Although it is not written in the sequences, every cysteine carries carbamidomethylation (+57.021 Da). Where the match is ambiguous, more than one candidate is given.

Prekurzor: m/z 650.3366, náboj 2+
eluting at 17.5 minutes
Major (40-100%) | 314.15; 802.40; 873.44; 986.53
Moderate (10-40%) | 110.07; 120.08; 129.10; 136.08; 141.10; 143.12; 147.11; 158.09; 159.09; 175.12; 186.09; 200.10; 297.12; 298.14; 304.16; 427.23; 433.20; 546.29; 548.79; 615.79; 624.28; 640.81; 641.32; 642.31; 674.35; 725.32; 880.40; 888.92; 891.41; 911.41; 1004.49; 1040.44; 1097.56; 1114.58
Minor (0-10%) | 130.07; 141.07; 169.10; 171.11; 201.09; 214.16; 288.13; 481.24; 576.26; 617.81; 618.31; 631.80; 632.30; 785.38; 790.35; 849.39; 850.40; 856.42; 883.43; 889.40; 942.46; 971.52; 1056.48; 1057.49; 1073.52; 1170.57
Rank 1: NAQLAQQLEER
Match confidence: 0.99
PTMs: none
Theoretical neutral mass: 1298.6579 Da
Precursor mass error: +0.6 ppm
Share of listed intensity explained: 49%
Backbone bonds with an ion: 9 of 10
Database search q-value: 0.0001
Assignments:
873.44	y7
986.53	y8
314.15	b3
802.40	y6
175.12	y1
158.09	a2
1114.58	y9
674.35	y5
186.09	b2
433.20	y3
548.79	y9-H2O(2+)
200.10	internal-AQ
304.16	y2
297.12	b3-NH3
546.29	y4
427.23	b4
1097.56	y9-NH3
785.38	y6-NH3
856.42	y7-NH3
481.24	b5-NH3

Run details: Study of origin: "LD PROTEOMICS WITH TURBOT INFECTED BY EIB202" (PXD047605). Sampled organism(s): Scophthalmus maximus. The sample: material: liver lipid droplets; time: 48 hours post-injection; treatment: PBS injection (control). The sample was digested using trypsin. Fragment spectra were generated by HCD and measured on Q Exactive HF.